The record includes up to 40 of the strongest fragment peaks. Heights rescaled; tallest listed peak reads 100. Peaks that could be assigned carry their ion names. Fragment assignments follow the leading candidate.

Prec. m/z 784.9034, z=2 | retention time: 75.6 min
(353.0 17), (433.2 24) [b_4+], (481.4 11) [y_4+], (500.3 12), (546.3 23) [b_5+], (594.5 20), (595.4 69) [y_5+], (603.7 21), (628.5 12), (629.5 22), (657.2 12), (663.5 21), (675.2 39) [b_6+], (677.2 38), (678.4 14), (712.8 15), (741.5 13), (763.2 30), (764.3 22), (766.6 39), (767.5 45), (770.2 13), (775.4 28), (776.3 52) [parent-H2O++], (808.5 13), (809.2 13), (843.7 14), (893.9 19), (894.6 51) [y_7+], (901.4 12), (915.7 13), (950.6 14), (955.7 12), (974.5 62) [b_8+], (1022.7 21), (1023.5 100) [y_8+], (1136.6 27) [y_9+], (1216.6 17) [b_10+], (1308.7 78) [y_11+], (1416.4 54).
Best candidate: FLGDIEIWNQAEK(+6.02)
Estimated probability: 99%
Mods: a heavy SILAC label on K13
Precursor mass error: -3.5 ppm
Share of listed intensity explained: 49%
Protein: Threonine--tRNA ligase 1, cytoplasmic (Tars1, Q9D0R2)
Position in protein: 504-516
Neutral mass: 1567.792 Da

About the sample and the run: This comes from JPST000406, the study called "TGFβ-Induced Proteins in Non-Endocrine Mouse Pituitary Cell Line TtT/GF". This sample is of Mus musculus origin. Sample details: strain: TtT/GF; material: cultured cells; silac mix: vehicle (light) and SB431542 TGFβ receptor I inhibitor (heavy); fraction: fraction 2. The digestion used trypsin. Spectra from LTQ Orbitrap. Fragments were measured at unit resolution, so match them within 0.5 m/z.